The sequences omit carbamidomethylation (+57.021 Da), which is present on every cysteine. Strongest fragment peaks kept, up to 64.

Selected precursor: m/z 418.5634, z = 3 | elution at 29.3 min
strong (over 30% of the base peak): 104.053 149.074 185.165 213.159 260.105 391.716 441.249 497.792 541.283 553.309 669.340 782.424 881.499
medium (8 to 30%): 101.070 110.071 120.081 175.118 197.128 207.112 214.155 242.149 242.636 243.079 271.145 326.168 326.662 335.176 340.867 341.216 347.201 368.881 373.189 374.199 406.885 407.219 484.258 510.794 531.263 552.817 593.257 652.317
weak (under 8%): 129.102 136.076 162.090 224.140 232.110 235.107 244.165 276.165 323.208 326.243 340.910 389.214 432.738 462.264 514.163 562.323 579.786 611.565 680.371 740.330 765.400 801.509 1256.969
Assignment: MQIVLQGHATR
Estimated confidence: near certain
Molecular formula: C53H92N18O15S
Error: -2.1 ppm
Matched intensity: 78%
Cleavages seen: 9 of 10
Observed mass: 1252.668 Da
Order not shown by the fragments: M1-Q2
Peak annotations: [(541.283, "y5"), (391.716, "y7^2"), (782.424, "y7"), (104.053, "imm M"), (669.340, "y6"), (260.105, "b2"), (185.165, "IV-CO internal"), (553.309, "y10-NH3^2"), (497.792, "y9^2"), (213.159, "IV internal"), (441.249, "y8^2"), (881.499, "y8"), (243.079, "b2-NH3"), (552.817, "y10-H2O^2"), (335.176, "y6^2"), (326.662, "y6-NH3^2"), (347.201, "y3"), (242.149, "QI internal"), (484.258, "y4"), (341.216, "QIV internal"), (214.155, "QI-CO internal"), (326.168, "y6-H2O^2"), (110.071, "imm H"), (373.189, "b3"), (652.317, "y6-NH3"), (271.145, "y5^2"), (175.118, "y1"), (242.636, "y4^2"), (101.070, "imm Q"), (276.165, "y2"), (232.110, "a2"), (765.400, "y7-NH3"), (432.738, "y8-NH3^2"), (326.243, "IVL internal")]

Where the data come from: Conditions of this sample: run type: standard. The spectra were recorded with HCD fragmentation. Origin: chemical peptide synthesis.